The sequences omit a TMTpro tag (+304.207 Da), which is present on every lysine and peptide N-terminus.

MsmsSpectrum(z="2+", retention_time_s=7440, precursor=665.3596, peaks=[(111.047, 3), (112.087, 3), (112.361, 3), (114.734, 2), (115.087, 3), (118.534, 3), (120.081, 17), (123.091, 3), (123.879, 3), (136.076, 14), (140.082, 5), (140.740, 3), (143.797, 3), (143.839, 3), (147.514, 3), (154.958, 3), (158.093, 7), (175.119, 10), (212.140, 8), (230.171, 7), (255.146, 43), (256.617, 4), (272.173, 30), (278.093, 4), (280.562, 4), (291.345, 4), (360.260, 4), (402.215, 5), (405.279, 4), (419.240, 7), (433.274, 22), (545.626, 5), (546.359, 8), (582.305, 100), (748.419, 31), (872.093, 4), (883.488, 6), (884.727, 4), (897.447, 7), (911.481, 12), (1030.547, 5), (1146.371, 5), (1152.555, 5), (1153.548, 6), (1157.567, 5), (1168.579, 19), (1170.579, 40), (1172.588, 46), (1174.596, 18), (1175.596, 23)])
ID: QISDYFPR
Probability correct: 0.99
Modified residues: only the fixed ones
Monoisotopic mass: 1328.7049 Da
Matched intensity: 56%
Cleavages seen: 6 of 7
Precursor neutral mass: 1328.705 Da
Fragment matches:
y(1)	175.12
y(2)	272.17
y(3)	419.24
y(4)	582.31
y(7)	897.45
b(1)	433.27
b(2)	546.36
b(4)	748.42
b(5)	911.48
y(1)-NH3	158.09
y(2)-NH3	255.15
y(3)-NH3	402.22
a(1)	405.28
a(5)	883.49
Imm-R-NH3	112.09
Imm-F	120.08
Imm-Y	136.08

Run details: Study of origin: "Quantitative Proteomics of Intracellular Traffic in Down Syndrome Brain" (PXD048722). The sample analysed here came from Mus musculus. The sample: strain: Ts65Dn x B6C3F1 offspring; material: cerebral cortex synaptic fraction; extract: Triton-insoluble synaptic fraction. The sample was digested using trypsin. Instrument = Orbitrap Fusion.